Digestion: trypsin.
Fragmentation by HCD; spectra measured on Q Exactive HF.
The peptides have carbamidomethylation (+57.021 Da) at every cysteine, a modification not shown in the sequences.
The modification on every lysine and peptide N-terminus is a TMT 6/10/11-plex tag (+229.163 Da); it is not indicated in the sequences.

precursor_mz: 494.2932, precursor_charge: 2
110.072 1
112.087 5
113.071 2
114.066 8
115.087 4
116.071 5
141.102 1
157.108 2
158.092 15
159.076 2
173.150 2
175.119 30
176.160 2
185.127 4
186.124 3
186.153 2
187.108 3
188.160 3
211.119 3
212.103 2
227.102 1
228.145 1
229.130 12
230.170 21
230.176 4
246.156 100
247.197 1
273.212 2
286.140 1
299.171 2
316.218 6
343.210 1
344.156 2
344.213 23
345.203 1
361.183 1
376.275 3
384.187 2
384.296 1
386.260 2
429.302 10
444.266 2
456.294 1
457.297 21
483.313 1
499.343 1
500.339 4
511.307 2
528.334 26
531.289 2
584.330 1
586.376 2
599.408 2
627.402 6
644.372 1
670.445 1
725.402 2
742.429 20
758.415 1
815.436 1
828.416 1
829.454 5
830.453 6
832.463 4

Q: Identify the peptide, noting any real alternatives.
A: NLAVDAR
Certainty: 0.99

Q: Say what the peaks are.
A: y2 at 246.156, y1 at 175.119, b3 at 528.334, b1 at 344.213, b2 at 457.297, whole tag at 230.170, b5 at 742.429, y1-17 at 158.092, y2-17 at 229.130, a2 at 429.302, b4 at 627.402, a1 at 316.218, immonium R-17 at 112.087, a3 at 500.339, int LA at 185.127, y3-17 at 344.156, b5-17 at 725.402, y5 at 531.289, a4 at 599.408, b3-17 at 511.307, y1-18 at 157.108, y3 at 361.183, y6 at 644.372, y2-18 at 228.145, int AVD at 286.140

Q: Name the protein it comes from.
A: Catenin delta-1 (CTNND1, O60716), residues 736 to 742.

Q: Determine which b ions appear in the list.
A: b1, b2, b3, b4 and b5.